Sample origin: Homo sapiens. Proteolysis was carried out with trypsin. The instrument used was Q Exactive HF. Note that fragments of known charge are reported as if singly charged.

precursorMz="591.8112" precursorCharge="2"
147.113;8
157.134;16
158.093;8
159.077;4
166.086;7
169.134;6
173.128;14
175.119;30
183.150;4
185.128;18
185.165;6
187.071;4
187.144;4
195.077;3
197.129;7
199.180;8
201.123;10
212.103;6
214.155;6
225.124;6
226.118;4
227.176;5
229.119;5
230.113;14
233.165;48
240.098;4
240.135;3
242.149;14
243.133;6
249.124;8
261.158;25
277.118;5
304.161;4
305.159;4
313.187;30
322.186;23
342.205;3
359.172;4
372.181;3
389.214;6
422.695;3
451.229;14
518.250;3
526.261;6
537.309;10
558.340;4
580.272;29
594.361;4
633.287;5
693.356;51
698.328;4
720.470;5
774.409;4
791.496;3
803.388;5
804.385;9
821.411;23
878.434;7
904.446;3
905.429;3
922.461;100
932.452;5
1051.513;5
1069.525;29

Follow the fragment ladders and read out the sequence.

In neutral form, the 2+ precursor at m/z 591.8112 has a mass of 1181.608 Da.

Series: y; read from: C-terminus; start: water plus a proton (19.018):
y1 175.119: +156.101 = R
y2 322.186: +147.067 = F
y3 451.229: +129.043 = E
y4 580.272: +129.043 = E
y5 693.356: +113.084 = L/I
y6 821.411: +128.055 = Q
y7 922.461: +101.050 = T
y8 1069.525: +147.064 = F
From the end of the y ladder to the whole peptide (MH+): 113.09 = L/I

The assignment is IFTQLEEFR, and calculation gives its mass as 1181.608 Da. Note that the steps do not separate L from I.

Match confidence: high, 99%
Annotated peaks: 158.093 [y1-NH3], 175.119 [y1], 212.103 [int TQ-H2O], 214.155 [int QL-CO], 225.124 [int LE-H2O], 230.113 [int TQ], 233.165 [a2], 242.149 [int QL], 243.133 [int LE], 249.124 [int FT], 261.158 [b2], 277.118 [int EF], 305.159 [y2-NH3], 322.186 [y2], 451.229 [y3], 526.261 [y8-H2O++], 580.272 [y4], 693.356 [y5], 804.385 [y6-NH3], 821.411 [y6], 904.446 [y7-H2O], 905.429 [y7-NH3], 922.461 [y7], 1051.513 [y8-H2O], 1069.525 [y8]